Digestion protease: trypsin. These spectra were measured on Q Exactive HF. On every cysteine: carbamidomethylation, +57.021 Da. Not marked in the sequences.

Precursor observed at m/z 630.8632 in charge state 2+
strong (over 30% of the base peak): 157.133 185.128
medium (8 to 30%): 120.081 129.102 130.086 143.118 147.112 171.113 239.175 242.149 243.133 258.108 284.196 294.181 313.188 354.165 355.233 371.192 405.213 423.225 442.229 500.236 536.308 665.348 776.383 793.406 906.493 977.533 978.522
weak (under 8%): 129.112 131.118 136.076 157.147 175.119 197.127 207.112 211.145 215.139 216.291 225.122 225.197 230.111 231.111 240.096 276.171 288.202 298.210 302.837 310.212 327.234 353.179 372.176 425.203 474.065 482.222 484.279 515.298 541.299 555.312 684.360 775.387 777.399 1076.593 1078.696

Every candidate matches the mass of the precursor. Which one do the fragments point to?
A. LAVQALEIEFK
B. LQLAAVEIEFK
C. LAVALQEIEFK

Chosen: C (LAVALQEIEFK).

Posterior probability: 0.99
Peak labels: 147.112 y1 +K, 294.181 y2 +F, 423.225 y3 +E, 536.308 y4 +I, 665.348 y5 +E, 793.406 y6 +Q, 906.493 y7 +L, 977.533 y8 +A, 1076.593 y9 +V, 185.128 b2 +LA, 284.196 b3 +V, 355.233 b4 +A, 129.102 y1-H2O, 130.086 y1-NH3, 276.171 y2-H2O, 405.213 y3-H2O, 776.383 y6-NH3, 157.133 a2, 143.118 AV-CO internal, 171.113 AV internal, 215.139 EI-CO internal, 225.122 EI-H2O internal, 230.111 QE-CO internal, 240.096 QE-H2O internal, 242.149 LQ internal, 243.133 EI internal, 258.108 QE internal, 313.188 ALQ internal, 353.179 LQE-H2O internal, 354.165 EIE-H2O internal, 371.192 LQE internal, 372.176 EIE internal, 442.229 ALQE internal, 484.279 LQEI internal, 500.236 QEIE internal, 120.081 imm(F)